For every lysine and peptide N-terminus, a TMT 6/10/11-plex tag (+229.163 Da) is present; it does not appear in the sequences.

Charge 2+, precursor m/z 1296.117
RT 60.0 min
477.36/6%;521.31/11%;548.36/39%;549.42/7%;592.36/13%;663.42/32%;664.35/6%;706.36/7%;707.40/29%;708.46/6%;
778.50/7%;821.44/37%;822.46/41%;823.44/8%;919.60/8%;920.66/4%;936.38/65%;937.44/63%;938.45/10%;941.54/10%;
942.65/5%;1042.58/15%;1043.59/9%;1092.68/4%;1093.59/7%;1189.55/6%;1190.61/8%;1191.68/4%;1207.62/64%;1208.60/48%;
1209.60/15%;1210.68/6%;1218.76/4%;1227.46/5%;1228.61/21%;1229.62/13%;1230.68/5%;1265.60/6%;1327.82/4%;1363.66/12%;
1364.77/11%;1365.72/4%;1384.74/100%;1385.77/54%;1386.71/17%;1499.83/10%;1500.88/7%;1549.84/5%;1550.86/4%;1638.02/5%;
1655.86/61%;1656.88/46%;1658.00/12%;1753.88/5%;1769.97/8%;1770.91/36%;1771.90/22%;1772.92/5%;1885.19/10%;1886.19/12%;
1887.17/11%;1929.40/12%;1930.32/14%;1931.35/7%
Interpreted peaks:
* 477.36 = y2
* 548.36 = y3
* 663.42 = y4
* 778.50 = y5
* 941.54 = y6
* 1042.58 = y7
* 1228.61 = y8
* 1327.82 = y9
* 1384.74 = y10
* 1499.83 = y11
* 1655.86 = y13
* 1770.91 = y14
* 521.31 = b2
* 592.36 = b3
* 706.36 = b4
* 821.44 = b5
* 936.38 = b6
* 1092.68 = b8
* 1207.62 = b9
* 1363.66 = b11
* 1549.84 = b12
* 1753.88 = y14-NH3
* 1189.55 = b9-H2O
* 1190.61 = b9-NH3
* 549.42 = y3 isotope
* 942.65 = y6 isotope
* 1043.59 = y7 isotope
* 1191.68 = b9-NH3 isotope
* 1208.60 = b9 isotope
* 1229.62 = y8 isotope
* 1364.77 = b11 isotope
* 1385.77 = y10 isotope
* 1500.88 = y11 isotope
* 1550.86 = b12 isotope
* 1656.88 = y13 isotope
* 1771.90 = y14 isotope
Ranking: {"QYANDN(deam)GVDGVWTYDDATK": "good", "QYAN(deam)DNGVDGVWTYDDATK": "speculative"}
Too few site-determining ions to place the modification firmly.
Modifications: deamidation on N6 | Theoretical neutral mass: 2590.2229 Da | From protein: Immunoglobulin G-binding protein G (spg, P06654) | Organism: Streptococcus sp.

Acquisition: Material from Homo sapiens was analysed. Experimental condition: extract: KDM4C chromatin immunoprecipitation (RIME). The digestion used trypsin. Precursors were fragmented using CID; instrument: LTQ Orbitrap Velos. Fragment tolerance: 0.5 m/z.